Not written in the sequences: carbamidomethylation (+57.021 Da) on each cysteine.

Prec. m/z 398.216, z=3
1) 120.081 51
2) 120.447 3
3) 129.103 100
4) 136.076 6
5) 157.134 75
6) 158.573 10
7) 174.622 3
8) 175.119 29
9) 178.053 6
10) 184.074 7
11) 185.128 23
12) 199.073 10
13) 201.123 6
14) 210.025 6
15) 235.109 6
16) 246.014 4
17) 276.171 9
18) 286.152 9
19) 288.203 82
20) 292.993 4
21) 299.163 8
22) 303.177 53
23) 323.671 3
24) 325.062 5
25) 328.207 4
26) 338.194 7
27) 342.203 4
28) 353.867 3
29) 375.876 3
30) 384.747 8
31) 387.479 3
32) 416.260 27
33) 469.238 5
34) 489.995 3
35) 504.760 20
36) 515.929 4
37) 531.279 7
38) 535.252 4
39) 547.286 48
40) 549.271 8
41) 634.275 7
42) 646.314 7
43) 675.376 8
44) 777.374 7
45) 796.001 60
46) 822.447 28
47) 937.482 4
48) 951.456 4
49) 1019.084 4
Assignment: ALADFKSGDIR
How sure: very high, 99%
Not ruled out: none
PTMs: none; Backbone bonds with an ion: 7 of 10; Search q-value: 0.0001; Organism: Escherichia coli; Order not fixed by the main ion series: A1-L2, S7-D9
Annotation: 175.119 y1; 288.203 y2; 547.286 y5; 675.376 y6; 338.194 y6²⁺; 822.447 y7; 937.482 y8; 469.238 y8²⁺; 504.760 y9²⁺; 185.128 b2; 157.134 a2; 276.171 FK internal; 120.081 imm. F

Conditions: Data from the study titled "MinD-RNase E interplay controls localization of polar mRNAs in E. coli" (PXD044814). Material from Escherichia coli was analysed. Proteins were subjected to digestion with trypsin. The instrument in this experiment was Q Exactive Plus. Where isotope peaks gave a fragment's charge, it was converted to its singly charged m/z.